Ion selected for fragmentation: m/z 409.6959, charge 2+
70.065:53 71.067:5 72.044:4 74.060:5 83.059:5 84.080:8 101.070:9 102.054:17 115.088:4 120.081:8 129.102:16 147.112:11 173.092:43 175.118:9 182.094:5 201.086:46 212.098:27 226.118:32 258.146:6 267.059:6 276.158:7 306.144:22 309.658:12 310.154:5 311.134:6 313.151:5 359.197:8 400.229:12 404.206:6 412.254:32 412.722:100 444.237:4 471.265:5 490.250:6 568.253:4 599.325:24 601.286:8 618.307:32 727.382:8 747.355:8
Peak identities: 147.112 y1+ | 276.158 y2+ | 490.250 y4+ | 618.307 y5+ | 309.658 y5++ | 747.355 y6+ | 201.086 b2+ | 129.102 y1-H2O+ | 258.146 y2-H2O+ | 601.286 y5-NH3+ | 311.134 b3-H2O+ | 173.092 a2+ | 84.080 imm K-NH3 | 101.070 imm Q | 102.054 imm E
Peptide: AEQDVEK (firm, 99%)
Modified residues: none
Error: -5.5 ppm
Share of listed intensity explained: 37%
Bond coverage: 5 of 6
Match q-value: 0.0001
Source protein: Protein GrpE (grpE, A0A7L9GLD7)
Position in protein: 54-60
Species: Pseudomonas taiwanensis

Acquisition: The material is from Pseudomonas taiwanensis. The study tests whether the three respiratory-chain NADH dehydrogenases of the obligate aerobe Pseudomonas taiwanensis are essential, and how knocking out their genes affects physiology and metabolism. Proteomes of wild type and knockout strains were sampled at early, mid and late exponential growth. Experimental condition: strain: VLB120; material: cells. Cleaved with trypsin. The instrument in this experiment was 6550 iFunnel Q-TOF LC/MS.